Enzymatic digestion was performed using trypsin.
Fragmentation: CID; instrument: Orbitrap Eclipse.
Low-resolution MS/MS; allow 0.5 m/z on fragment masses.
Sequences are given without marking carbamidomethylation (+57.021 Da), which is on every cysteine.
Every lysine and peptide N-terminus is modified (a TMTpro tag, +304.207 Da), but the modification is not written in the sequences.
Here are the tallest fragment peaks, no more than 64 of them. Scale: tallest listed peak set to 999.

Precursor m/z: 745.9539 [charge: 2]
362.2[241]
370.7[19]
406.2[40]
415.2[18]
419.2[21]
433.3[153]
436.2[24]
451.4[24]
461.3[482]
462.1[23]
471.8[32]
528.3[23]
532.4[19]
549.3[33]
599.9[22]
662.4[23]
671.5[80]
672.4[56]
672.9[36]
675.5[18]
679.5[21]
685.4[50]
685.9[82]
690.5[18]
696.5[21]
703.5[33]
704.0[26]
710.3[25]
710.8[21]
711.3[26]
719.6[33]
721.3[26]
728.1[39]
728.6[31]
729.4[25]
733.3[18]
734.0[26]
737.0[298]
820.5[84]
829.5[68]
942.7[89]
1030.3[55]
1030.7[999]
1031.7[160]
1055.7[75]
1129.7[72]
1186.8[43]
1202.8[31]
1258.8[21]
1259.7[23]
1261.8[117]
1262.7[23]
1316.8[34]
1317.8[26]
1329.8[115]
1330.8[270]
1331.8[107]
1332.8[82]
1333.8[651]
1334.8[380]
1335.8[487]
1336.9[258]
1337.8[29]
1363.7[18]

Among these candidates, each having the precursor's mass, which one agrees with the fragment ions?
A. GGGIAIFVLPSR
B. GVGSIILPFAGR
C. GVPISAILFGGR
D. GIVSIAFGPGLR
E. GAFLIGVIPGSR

The answer is C, GVPISAILFGGR.

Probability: 99%
Assignments: y4 = 436.2, y5 = 549.3, y6 = 662.4, y8 = 820.5, y10 = 1030.7, y11 = 1129.7, b1 = 362.2, b2 = 461.3, b4 = 671.5, b6 = 829.5, b7 = 942.7, b8 = 1055.7, b9 = 1202.8, b10 = 1259.7, b11 = 1316.8, y4-NH3 = 419.2, a2 = 433.3, precursor-H2O++ = 737.0, b2 M+1 = 462.1, y10 M+1 = 1031.7, b11 M+1 = 1317.8